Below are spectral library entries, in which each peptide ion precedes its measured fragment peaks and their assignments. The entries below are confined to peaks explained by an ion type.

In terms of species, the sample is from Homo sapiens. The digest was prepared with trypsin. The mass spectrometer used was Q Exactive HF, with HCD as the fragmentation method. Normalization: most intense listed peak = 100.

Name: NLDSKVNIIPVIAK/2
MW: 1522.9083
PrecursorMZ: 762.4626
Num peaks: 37
129.103 57 y1-H2O
130.087 11 y1-NH3
147.113 26 y1
169.134 12 internal PV-CO
197.129 25 internal PV
200.140 54 a2
211.108 6 b2-NH3
216.135 14 internal SK
218.151 46 y2
228.135 42 b2
310.213 24 internal IPV
327.203 8 internal VNI
331.235 33 y3
341.220 5 internal NII
343.161 15 b3
381.249 11 internal PVIA
440.288 6 internal VNII
442.747 4 b8^2
499.288 5 b9^2
527.357 100 y5
558.294 6 b5
591.387 14 y11^2
639.349 11 b6-H2O
640.440 19 y6
648.905 11 y12^2
657.358 28 b6
705.438 5 y13^2
753.528 6 y7
753.955 17 precursor-NH3^2
771.410 12 b7
867.580 37 y8
884.486 27 b8
966.641 37 y9
997.573 36 b9
1193.693 16 b11
1296.794 15 y12
1306.775 6 b12
Confidence: 0.99